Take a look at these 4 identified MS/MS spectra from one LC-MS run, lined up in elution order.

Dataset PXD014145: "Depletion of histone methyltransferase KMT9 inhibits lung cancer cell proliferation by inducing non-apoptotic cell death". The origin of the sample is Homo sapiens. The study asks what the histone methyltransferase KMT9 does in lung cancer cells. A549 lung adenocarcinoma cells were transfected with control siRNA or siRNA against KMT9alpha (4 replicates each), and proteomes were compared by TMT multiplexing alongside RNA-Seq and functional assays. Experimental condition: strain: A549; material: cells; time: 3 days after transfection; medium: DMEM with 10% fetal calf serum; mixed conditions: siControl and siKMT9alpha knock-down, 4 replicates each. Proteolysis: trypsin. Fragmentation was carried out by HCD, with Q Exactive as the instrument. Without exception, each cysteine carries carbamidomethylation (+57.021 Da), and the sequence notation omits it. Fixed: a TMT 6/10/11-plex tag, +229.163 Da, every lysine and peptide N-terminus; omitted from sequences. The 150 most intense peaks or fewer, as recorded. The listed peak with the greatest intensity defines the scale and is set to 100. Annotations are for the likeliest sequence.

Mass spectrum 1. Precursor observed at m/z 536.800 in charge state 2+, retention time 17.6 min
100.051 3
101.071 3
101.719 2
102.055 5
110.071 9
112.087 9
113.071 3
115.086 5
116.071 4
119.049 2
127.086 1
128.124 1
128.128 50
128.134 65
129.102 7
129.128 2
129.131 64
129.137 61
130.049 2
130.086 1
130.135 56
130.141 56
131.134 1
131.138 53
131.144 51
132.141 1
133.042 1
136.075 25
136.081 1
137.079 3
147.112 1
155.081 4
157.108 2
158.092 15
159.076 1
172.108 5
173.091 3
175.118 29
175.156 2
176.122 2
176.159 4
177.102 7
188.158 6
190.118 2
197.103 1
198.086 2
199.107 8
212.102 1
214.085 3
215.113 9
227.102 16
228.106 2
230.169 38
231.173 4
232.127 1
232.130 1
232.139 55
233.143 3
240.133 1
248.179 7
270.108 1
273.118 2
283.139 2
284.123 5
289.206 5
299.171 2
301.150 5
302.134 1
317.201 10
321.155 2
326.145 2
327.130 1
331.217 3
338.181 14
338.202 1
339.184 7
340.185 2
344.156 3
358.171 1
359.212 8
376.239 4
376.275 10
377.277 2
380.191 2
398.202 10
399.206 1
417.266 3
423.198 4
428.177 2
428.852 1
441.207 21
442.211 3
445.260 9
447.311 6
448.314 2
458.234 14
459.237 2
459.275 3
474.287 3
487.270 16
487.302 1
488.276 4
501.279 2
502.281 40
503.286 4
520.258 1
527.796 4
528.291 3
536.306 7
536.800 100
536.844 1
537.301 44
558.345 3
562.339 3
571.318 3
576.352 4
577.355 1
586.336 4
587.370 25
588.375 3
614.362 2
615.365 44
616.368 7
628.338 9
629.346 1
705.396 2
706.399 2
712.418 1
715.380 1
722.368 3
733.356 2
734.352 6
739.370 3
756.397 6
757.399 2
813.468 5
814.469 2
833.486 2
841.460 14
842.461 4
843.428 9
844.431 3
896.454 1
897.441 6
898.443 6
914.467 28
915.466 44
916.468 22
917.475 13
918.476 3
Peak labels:
- imm(Q), 101.071
- imm(E), 102.055
- imm(R-NH3), 112.087
- reporter, 128.124
- reporter, 128.128
- reporter, 128.134
- reporter, 129.128
- reporter, 129.131
- reporter, 129.137
- reporter, 130.135
- reporter, 130.141
- reporter, 131.134
- reporter, 131.138
- reporter, 131.144
- reporter iso1, 132.141
- y1-H2O+, 157.108
- y1-NH3+, 158.092
- y1+, 175.118
- y1+ iso1, 176.122
- y2-NH3+, 215.113
- whole tag, 230.169
- whole tag iso1, 231.173
- y2+, 232.139
- y2+ iso1, 233.143
- PEG internal, 284.123
- a1+, 289.206
- QGL internal, 299.171
- b1+, 317.201
- LPE internal, 340.185
- y3-NH3+, 344.156
- a2+, 417.266
- y4-NH3+, 441.207
- y4-NH3+ iso1, 442.211
- b2+, 445.260
- y4+, 458.234
- y4+ iso1, 459.237
- a3+, 474.287
- b3+, 502.281
- b3+ iso1, 503.286
- precursor-H2O++, 527.796
- precursor++, 536.800
- precursor++ iso1, 537.301
- y5+, 571.318
- a4+, 587.370
- a4+ iso1, 588.375
- b4+, 615.365
- b4+ iso1, 616.368
- y6+, 628.338
- y6+ iso1, 629.346
- b5+, 712.418
- y7-NH3+, 739.370
- y7+, 756.397
- y7+ iso1, 757.399
- a6+, 813.468
- a6+ iso1, 814.469
- b6+, 841.460
- b6+ iso1, 842.461
Potential peptides:
1. SQGLPEGR | 0.99

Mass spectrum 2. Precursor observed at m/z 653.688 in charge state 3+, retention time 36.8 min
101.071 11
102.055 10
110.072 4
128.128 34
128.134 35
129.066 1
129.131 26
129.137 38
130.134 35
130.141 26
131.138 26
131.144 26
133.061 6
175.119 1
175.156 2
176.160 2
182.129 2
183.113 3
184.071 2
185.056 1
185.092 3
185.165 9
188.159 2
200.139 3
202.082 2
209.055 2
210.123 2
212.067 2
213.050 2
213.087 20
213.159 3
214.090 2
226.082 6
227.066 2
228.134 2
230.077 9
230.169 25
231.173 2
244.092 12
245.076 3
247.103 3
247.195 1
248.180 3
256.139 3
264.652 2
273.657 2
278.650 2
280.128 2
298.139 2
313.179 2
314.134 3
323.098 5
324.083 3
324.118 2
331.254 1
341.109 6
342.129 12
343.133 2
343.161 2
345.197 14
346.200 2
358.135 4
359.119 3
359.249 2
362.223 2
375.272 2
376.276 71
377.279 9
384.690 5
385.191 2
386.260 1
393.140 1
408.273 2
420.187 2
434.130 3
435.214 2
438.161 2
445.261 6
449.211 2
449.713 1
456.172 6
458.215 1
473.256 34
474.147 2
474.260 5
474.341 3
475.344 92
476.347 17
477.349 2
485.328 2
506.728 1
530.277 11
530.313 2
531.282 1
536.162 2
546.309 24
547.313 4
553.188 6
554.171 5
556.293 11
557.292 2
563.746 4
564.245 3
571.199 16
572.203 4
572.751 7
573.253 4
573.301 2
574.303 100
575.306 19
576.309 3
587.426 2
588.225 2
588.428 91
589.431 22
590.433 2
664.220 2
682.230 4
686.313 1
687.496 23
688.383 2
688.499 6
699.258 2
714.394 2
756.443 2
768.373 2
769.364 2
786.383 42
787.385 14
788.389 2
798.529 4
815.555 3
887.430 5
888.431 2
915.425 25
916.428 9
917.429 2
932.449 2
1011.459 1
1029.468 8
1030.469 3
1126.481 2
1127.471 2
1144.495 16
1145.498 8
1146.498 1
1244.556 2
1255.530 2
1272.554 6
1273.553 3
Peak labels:
- imm(Q), 101.071
- imm(E), 102.055
- reporter, 128.128
- reporter, 128.134
- reporter, 129.131
- reporter, 129.137
- reporter, 130.134
- reporter, 130.141
- reporter, 131.138
- reporter, 131.144
- PD-CO internal, 185.092
- VI-CO internal, 185.165
- QV-CO internal, 200.139
- ND-CO internal, 202.082
- PD internal, 213.087
- VI internal, 213.159
- PD internal iso1, 214.090
- EN-H2O internal, 226.082
- DE-H2O internal, 227.066
- QV internal, 228.134
- ND internal, 230.077
- whole tag, 230.169
- whole tag iso1, 231.173
- EN internal, 244.092
- DE internal, 245.076
- TPD internal, 314.134
- PDE-H2O internal, 324.118
- DEN-H2O internal, 341.109
- PDE internal, 342.129
- PDE internal iso1, 343.133
- DQV internal, 343.161
- b1+, 345.197
- b1+ iso1, 346.200
- NDQ internal, 358.135
- DEN internal, 359.119
- y1-NH3+, 359.249
- y1+, 376.276
- y1+ iso1, 377.279
- a2+, 445.261
- PDEN internal, 456.172
- b2+, 473.256
- DEND internal, 474.147
- b2+ iso1, 474.260
- y2+, 475.344
- y2+ iso1, 476.347
- y2+ iso2, 477.349
- a3+, 546.309
- a3+ iso1, 547.313
- b3-H2O+, 556.293
- b3-H2O+ iso1, 557.292
- PDEND internal, 571.199
- PDEND internal iso1, 572.203
- b3+, 574.303
- b3+ iso1, 575.306
- b3+ iso2, 576.309
- y3+, 588.428
- y3+ iso1, 589.431
- y3+ iso2, 590.433
- y4+, 687.496
- y4+ iso1, 688.499
- PDENDQ internal, 699.258
- b5-H2O+, 768.373
- b5+, 786.383
- b5+ iso1, 787.385
- b5+ iso2, 788.389
- y5-NH3+, 798.529
- y5+, 815.555
- a6+, 887.430
- a6+ iso1, 888.431
- b6+, 915.425
- b6+ iso1, 916.428
- b6+ iso2, 917.429
- b7-H2O+, 1011.459
- b7+, 1029.468
- b7+ iso1, 1030.469
- b8-H2O+, 1126.481
- b8-NH3+, 1127.471
- b8+, 1144.495
- b8+ iso1, 1145.498
- b8+ iso2, 1146.498
- a9+, 1244.556
- b9-NH3+, 1255.530
- b9+, 1272.554
- b9+ iso1, 1273.553
Potential peptides:
1. DQTPDENDQVIVK | 0.99

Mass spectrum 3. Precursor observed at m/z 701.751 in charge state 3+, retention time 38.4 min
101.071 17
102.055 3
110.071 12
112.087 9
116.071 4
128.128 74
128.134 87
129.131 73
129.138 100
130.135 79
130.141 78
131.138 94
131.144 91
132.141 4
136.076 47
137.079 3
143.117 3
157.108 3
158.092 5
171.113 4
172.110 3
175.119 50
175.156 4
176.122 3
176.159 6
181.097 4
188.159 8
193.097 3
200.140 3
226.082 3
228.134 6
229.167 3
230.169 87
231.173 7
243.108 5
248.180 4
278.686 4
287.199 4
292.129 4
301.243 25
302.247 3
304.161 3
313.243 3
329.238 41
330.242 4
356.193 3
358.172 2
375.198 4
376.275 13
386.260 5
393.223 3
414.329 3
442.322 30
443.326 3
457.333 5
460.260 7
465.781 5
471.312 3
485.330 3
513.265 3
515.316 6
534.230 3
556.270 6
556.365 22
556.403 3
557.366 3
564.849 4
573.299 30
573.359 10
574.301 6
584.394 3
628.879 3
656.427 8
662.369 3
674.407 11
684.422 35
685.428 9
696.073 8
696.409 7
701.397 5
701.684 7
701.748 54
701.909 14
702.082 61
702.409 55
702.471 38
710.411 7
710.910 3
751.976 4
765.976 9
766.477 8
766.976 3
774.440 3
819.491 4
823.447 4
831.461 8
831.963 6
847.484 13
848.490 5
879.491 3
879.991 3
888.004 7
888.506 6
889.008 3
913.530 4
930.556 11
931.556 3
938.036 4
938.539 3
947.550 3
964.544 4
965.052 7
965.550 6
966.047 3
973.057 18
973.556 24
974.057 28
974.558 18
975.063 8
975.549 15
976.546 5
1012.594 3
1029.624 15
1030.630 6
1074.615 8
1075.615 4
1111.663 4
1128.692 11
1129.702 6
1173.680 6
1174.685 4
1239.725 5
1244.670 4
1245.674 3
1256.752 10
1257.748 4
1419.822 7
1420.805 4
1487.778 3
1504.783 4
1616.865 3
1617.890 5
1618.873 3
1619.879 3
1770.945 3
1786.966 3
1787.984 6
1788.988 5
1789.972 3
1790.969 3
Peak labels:
- imm(Q), 101.071
- imm(E), 102.055
- imm(R-NH3), 112.087
- reporter, 128.128
- reporter, 128.134
- reporter, 129.131
- reporter, 129.138
- reporter, 130.135
- reporter, 130.141
- reporter, 131.138
- reporter, 131.144
- reporter iso1, 132.141
- imm(Y), 136.076
- imm(Y) iso1, 137.079
- y1-H2O+, 157.108
- y1-NH3+, 158.092
- y1+, 175.119
- y1+ iso1, 176.122
- IN-CO internal, 200.140
- IN internal, 228.134
- whole tag, 230.169
- whole tag iso1, 231.173
- NQ internal, 243.108
- QY internal, 292.129
- a1+, 301.243
- a1+ iso1, 302.247
- y2+, 304.161
- b1+, 329.238
- b1+ iso1, 330.242
- INQ internal, 356.193
- y3-NH3+, 358.172
- y3+, 375.198
- a2+, 414.329
- b2+, 442.322
- b2+ iso1, 443.326
- VK internal, 457.333
- y6++, 465.781
- y7++, 515.316
- NQYQ internal, 534.230
- y5-NH3+, 556.270
- b3+, 556.365
- VVK internal, 556.403
- b3+ iso1, 557.366
- y8++, 564.849
- y5+, 573.299
- y5+ iso1, 574.301
- y9++, 628.879
- a4+, 656.427
- b4+, 684.422
- b4+ iso1, 685.428
- precursor-NH3+++, 696.073
- precursor-NH3+++ iso1, 696.409
- precursor+++, 701.748
- precursor+++ iso1, 702.082
- y10++, 710.411
- y10++ iso1, 710.910
- b9++, 765.976
- b9++ iso1, 766.477
- b9++ iso2, 766.976
- y11++, 774.440
- a5+, 819.491
- y12++, 831.461
- y12++ iso1, 831.963
- b5+, 847.484
- b5+ iso1, 848.490
- y13-NH3++, 879.491
- y13-NH3++ iso1, 879.991
- y13++, 888.004
- y13++ iso1, 888.506
- y13++ iso2, 889.008
- y6-NH3+, 913.530
- y6+, 930.556
- y6+ iso1, 931.556
- a6+, 947.550
- b6+, 975.549
- b6+ iso1, 976.546
- y7-NH3+, 1012.594
- y7+, 1029.624
- y7+ iso1, 1030.630
- b7+, 1074.615
- b7+ iso1, 1075.615
- y8-NH3+, 1111.663
- y8+, 1128.692
- y8+ iso1, 1129.702
- b8+, 1173.680
- b8+ iso1, 1174.685
- y9-NH3+, 1239.725
- y9+, 1256.752
- y9+ iso1, 1257.748
- y10+, 1419.822
Potential peptides:
1. VINQYQVVKPTAER | 0.99

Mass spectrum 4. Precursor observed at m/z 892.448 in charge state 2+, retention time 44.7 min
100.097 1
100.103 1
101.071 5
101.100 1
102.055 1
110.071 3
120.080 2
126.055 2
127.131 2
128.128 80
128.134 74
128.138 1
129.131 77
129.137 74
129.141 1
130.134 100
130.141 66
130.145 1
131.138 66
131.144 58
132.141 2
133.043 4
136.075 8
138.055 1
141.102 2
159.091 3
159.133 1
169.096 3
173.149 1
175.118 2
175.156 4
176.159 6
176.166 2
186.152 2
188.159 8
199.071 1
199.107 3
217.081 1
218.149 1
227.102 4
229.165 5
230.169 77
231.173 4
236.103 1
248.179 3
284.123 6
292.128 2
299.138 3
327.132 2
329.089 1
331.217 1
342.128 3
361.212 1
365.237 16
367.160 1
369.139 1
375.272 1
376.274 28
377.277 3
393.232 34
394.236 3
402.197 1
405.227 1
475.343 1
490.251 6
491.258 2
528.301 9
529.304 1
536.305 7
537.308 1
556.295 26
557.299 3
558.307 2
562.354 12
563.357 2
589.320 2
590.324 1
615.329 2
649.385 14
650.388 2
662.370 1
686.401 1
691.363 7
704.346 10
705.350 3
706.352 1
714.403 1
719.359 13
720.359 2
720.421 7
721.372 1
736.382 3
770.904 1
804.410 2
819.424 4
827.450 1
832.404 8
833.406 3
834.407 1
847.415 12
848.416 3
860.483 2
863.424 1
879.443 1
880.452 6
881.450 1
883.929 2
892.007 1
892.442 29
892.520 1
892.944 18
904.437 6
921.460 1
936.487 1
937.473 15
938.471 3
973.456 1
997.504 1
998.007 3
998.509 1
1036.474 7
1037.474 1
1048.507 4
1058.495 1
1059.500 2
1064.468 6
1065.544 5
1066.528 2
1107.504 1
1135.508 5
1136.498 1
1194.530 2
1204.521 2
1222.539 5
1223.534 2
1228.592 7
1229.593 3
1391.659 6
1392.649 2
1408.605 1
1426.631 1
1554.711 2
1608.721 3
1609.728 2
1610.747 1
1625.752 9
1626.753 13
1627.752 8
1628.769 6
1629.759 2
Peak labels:
- imm(Q), 101.071
- reporter, 127.131
- reporter, 128.128
- reporter, 128.134
- reporter, 128.138
- reporter, 129.131
- reporter, 129.137
- reporter, 129.141
- reporter, 130.134
- reporter, 130.141
- reporter, 130.145
- reporter, 131.138
- reporter, 131.144
- reporter iso1, 132.141
- imm(C(cam)), 133.043
- imm(Y), 136.075
- imm(W), 159.091
- whole tag, 230.169
- whole tag iso1, 231.173
- YQ internal, 292.128
- YY-CO internal, 299.138
- YY internal, 327.132
- a1+, 365.237
- y1+, 376.274
- y1+ iso1, 377.277
- b1+, 393.232
- b1+ iso1, 394.236
- a2+, 528.301
- a2+ iso1, 529.304
- b2+, 556.295
- b2+ iso1, 557.299
- b2+ iso2, 558.307
- y2+, 562.354
- y2+ iso1, 563.357
- y3+, 649.385
- y3+ iso1, 650.388
- a3+, 691.363
- b3+, 719.359
- b3+ iso1, 720.359
- y4+, 720.421
- a4+, 819.424
- b4+, 847.415
- b4+ iso1, 848.416
- y5-NH3+, 863.424
- y5+, 880.452
- y5+ iso1, 881.450
- precursor-NH3++, 883.929
- precursor++, 892.442
- precursor++ iso1, 892.944
- b5+, 904.437
- y6+, 937.473
- y6+ iso1, 938.471
- a6+, 1036.474
- a6+ iso1, 1037.474
- y7-NH3+, 1048.507
- b6+, 1064.468
- a7+, 1107.504
- b7+, 1135.508
- b8-H2O+, 1204.521
- b8+, 1222.539
- b8+ iso1, 1223.534
- y8+, 1228.592
- y8+ iso1, 1229.593
- y9+, 1391.659
- b9+, 1408.605
Potential peptides:
1. YYYQGCASWK | 0.99